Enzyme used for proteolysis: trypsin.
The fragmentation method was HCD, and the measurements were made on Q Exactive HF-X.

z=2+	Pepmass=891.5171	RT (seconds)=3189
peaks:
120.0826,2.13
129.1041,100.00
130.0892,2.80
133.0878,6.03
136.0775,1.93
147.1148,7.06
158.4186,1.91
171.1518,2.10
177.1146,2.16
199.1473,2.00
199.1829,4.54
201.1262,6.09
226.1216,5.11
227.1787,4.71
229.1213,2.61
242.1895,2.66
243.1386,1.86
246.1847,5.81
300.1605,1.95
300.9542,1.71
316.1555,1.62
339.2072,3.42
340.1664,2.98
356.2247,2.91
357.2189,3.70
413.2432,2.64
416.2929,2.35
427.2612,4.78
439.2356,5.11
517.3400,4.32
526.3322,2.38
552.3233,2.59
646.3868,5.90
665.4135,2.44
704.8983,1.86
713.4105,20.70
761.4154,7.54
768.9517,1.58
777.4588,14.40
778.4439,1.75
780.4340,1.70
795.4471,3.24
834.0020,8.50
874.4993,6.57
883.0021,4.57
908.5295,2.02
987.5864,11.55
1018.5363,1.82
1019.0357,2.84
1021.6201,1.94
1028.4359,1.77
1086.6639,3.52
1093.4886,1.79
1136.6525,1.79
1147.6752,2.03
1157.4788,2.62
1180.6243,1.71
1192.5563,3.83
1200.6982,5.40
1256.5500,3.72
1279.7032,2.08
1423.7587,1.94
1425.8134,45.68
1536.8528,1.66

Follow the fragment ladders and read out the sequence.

The precursor m/z of 891.5171 at charge 2+ translates to a neutral mass of 1781.020 Da.

We read the y series from the C-terminus, starting from water plus a proton (19.018):
y1 147.1148: +128.0970 = K
y2 246.1847: +99.0699 = V
y4 416.2929: +170.1082 = possibly A + V, or G + L/I
y5 517.3400: +101.0471 = T
y6 646.3868: +129.0468 = E
y7 761.4154: +115.0286 = D
y8 874.4993: +113.0839 = L/I
y9 987.5864: +113.0871 = L/I
y10 1086.6639: +99.0775 = V
y11 1200.6982: +114.0343 = N
y13 1425.8134: +225.1152 = possibly P + Q
Remaining mass between the last y ion and MH+: 356.21 = an unassigned stretch

In the b series, reading runs from the N-terminus and begins at a proton (1.007):
b2 229.1213: +228.1140 = possibly D + L/I, or E + V
b3 357.2189: +128.0976 = K
b? 795.4471: +438.2282 = an unassigned stretch
b? 908.5295: +113.0824 = L/I
b? 1021.6201: +113.0906 = L/I
b? 1136.6525: +115.0324 = D
b? 1423.7587: +287.1062 = an unassigned stretch
b? 1536.8528: +113.0941 = L/I
The gap from the last b ion to the whole peptide (MH+, less water) is 227.16, which corresponds to possibly K + V

b 1423.7587 plus y 416.2929 differs from the neutral mass plus two protons by 57.02 = G

Result: [228.1140]K[225.1152]NVLLDETGLVK, incomplete where a mass is shown. Mass does not tell L from I, so L stands for either.

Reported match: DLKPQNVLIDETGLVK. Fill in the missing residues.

The gap of 228.1140 is DL, calculated 228.111.
The gap of 225.1152 is PQ, calculated 225.111.
Whole peptide: calculated 1780.993 Da, measured 1781.020.

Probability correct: 0.99
Fragment ions: 147.1148 -> y1, 246.1847 -> y2, 416.2929 -> y4, 517.3400 -> y5, 646.3868 -> y6, 761.4154 -> y7, 874.4993 -> y8, 987.5864 -> y9, 1086.6639 -> y10, 1200.6982 -> y11, 1425.8134 -> y13, 713.4105 -> y13^2, 777.4588 -> y14^2, 834.0020 -> y15^2, 229.1213 -> b2, 357.2189 -> b3, 795.4471 -> b7, 908.5295 -> b8, 1021.6201 -> b9, 1136.6525 -> b10, 1423.7587 -> b13, 1536.8528 -> b14, 129.1041 -> y1-H2O, 130.0892 -> y1-NH3, 704.8983 -> y13-NH3^2, 768.9517 -> y14-NH3^2, 339.2072 -> b3-H2O, 201.1262 -> a2, 883.0021 -> p-NH3^2, 199.1829 -> internal LI-CO, 226.1216 -> internal PQ, 227.1787 -> internal LI, 242.1895 -> internal LK, 340.1664 -> internal PQN, 439.2356 -> internal PQNV, 552.3233 -> internal PQNVL